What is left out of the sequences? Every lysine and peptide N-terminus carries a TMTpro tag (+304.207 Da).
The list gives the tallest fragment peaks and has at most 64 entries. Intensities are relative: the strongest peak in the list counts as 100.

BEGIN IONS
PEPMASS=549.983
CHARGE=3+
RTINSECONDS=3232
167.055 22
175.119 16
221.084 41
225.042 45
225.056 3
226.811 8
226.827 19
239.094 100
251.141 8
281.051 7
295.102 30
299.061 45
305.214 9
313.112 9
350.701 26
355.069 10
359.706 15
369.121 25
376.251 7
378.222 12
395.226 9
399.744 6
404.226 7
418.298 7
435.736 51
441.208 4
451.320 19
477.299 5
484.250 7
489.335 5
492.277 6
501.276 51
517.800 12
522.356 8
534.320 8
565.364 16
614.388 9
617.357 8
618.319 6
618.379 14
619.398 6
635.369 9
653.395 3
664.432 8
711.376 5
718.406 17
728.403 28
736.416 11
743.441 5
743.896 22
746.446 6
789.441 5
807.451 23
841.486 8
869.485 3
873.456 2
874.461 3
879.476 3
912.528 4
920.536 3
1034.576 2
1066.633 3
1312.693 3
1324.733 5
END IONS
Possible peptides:
* ATGTTAINLPAGTR - 0.99
Modifications: only the fixed ones
Formula: C64[13C]7H123N19[15N]2O23
Calculated mass: 1646.9276 Da
Matched intensity: 27%
Cleavages seen: 11 of 13
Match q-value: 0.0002
From protein: Uncharacterized protein (Bd3026, Q6MIW9)
Identified fragments: y1 = 175.119, y4 = 404.226, y5 = 501.276, y5++ = 251.141, y7 = 728.403, y8 = 841.486, y9 = 912.528, b1 = 376.251, b2 = 477.299, b3 = 534.320, b4 = 635.369, b5 = 736.416, b6 = 807.451, b7 = 920.536, b8 = 1034.576, y5-NH3 = 484.250, y7-NH3 = 711.376, b4-H2O = 617.357, b5-H2O = 718.406, b6-H2O = 789.441, tag ion = 305.214

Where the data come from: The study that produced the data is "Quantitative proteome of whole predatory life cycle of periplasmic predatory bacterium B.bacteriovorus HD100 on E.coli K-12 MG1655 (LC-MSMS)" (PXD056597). The sample originates from Bdellovibrio bacteriovorus HD100. Protein digestion was performed with trypsin. Which instrument? Orbitrap Fusion Lumos.